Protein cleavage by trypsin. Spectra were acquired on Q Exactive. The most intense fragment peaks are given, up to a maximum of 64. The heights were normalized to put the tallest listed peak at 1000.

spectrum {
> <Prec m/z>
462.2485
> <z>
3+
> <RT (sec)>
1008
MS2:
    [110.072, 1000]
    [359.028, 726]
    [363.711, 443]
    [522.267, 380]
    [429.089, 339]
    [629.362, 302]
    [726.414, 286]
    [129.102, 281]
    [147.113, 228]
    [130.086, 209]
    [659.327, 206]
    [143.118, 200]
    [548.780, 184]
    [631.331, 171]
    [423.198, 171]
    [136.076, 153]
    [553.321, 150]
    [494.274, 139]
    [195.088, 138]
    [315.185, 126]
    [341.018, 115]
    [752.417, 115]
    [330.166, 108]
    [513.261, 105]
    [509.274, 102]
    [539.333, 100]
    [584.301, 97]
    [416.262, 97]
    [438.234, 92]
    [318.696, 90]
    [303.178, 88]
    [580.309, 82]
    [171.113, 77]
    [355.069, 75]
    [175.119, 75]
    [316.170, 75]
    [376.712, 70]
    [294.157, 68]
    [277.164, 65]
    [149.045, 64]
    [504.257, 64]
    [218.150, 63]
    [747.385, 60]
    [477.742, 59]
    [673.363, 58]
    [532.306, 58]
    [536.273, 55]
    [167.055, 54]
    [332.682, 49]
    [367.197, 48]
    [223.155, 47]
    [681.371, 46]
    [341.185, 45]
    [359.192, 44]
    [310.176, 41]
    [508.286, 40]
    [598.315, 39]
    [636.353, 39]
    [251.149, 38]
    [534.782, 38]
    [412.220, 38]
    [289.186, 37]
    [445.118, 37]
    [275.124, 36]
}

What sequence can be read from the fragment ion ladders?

The neutral mass calculated from the precursor m/z 462.2485 and charge 3+ is 1383.724 Da.

Start at 19.018 (water plus a proton) and follow the y series from the C-terminus:
y1 147.113: +128.095 = K
y2 218.150: +71.037 = A
y3 289.186: +71.036 = A
y? 532.306: +243.120 = a gap that may be D + K, or G + W, or R + S (this step gives no order)
y? 629.362: +97.056 = P
y? 726.414: +97.052 = P
How far from the last y ion to MH+? 658.32 = unidentified residues

Starting from a proton (1.007), the b series reads from the N-terminus:
b2 195.088: +194.081 = a gap that may be G + H (this step gives no order)
b3 294.157: +99.069 = V
b4 423.198: +129.041 = E
b5 522.267: +99.069 = V
b6 659.327: +137.060 = H

Together the steps give [194.081 Da]VEVHPP[243.120 Da]AAK, with each open stretch written as its mass.

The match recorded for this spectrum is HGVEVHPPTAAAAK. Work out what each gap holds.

HG accounts for the 194.081 gap (calc. 194.080).
TAA accounts for the 243.120 gap (calc. 243.122).
Calculated mass 1383.726 Da; observed 1383.724 Da.

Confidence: very high, 99%
Peak identities:
ion	m/z
y1 +K	147.113
y2 +A	218.150
y3 +A	289.186
y6 +TAA	532.306
y7 +P	629.362
y7++	315.185
y8 +P	726.414
y8++	363.711
b2 +HG	195.088
b3 +V	294.157
b4 +E	423.198
b5 +V	522.267
b6 +H	659.327
b6++	330.166
b9++ +PPT	477.742
b10++ +A	513.261
b11++ +A	548.780
b12++ +A	584.301
y1-H2O	129.102
y1-NH3	130.086
b5-H2O	504.257
a5	494.274
a6	631.331
PPTA internal	367.197
PTAAA internal	412.220
PPTAA internal	438.234
PPTAAA internal	509.274
immonium H	110.072